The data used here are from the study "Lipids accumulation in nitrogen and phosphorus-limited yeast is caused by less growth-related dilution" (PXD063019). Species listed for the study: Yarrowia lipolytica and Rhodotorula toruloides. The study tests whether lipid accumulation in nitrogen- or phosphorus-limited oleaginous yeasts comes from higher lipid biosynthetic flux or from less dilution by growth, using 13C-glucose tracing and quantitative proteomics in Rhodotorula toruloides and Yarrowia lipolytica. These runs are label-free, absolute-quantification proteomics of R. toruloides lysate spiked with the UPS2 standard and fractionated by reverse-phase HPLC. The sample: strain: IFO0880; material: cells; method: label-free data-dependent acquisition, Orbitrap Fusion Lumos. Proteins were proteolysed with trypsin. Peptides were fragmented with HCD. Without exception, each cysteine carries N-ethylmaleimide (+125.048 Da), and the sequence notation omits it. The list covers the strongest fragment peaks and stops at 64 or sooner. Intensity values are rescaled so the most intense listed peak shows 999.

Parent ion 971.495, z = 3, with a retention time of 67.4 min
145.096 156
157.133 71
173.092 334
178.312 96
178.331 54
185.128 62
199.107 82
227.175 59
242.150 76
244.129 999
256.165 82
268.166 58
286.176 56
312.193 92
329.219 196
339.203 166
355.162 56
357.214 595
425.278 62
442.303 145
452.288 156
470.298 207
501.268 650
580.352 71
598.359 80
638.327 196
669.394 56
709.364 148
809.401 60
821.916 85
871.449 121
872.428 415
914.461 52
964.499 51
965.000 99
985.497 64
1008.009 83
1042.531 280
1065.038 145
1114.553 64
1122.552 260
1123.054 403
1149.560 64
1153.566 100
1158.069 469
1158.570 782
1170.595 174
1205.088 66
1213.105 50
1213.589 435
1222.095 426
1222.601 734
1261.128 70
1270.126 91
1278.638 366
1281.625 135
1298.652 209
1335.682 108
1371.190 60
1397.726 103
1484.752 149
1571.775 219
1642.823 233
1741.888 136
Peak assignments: {"a2": 145.096, "AL-CO internal": 157.133, "b2": 173.092, "AL internal": 185.128, "LL internal": 227.175, "LQ internal": 242.150, "b3": 244.129, "AAL internal": 256.165, "SVV-H2O internal": 268.166, "SVV internal": 286.176, "a4": 329.219, "b4-H2O": 339.203, "PGAE internal": 355.162, "b4": 357.214, "a5": 442.303, "b5-H2O": 452.288, "b5": 470.298, "y5": 501.268, "b6-H2O": 580.352, "b6": 598.359, "y6": 638.327, "b7": 669.394, "y7": 709.364, "y16^2+": 821.916, "y17^2+": 871.449, "y8": 872.428, "y19^2+": 964.499, "y19^2+ isotope": 965.000, "b10": 985.497, "y20^2+": 1008.009, "y10": 1042.531, "y21^2+": 1065.038, "y22^2+": 1122.552, "y22^2+ isotope": 1123.054, "y23-NH3^2+": 1149.560, "y23^2+": 1158.069, "y23^2+ isotope": 1158.570, "y11": 1170.595, "y24-NH3^2+": 1213.589, "y24^2+": 1222.095, "y24^2+ isotope": 1222.601, "y25-NH3^2+": 1270.126, "y25^2+": 1278.638, "y12-NH3": 1281.625, "y12": 1298.652, "y13": 1397.726, "y14": 1484.752, "y15": 1571.775, "y16": 1642.823, "y17": 1741.888}
Shortlist:
- TAALLQADNSSVVASSVQQAVYAHPGAEK | almost certain, 99%
PTMs: none
Intensity explained: 92%
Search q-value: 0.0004
Protein's organism: Rhodotorula toruloides
Observed mass: 2911.463 Da
Residues whose order the peaks leave open: T1-A2, S11-V12, A20-V21, P25-K29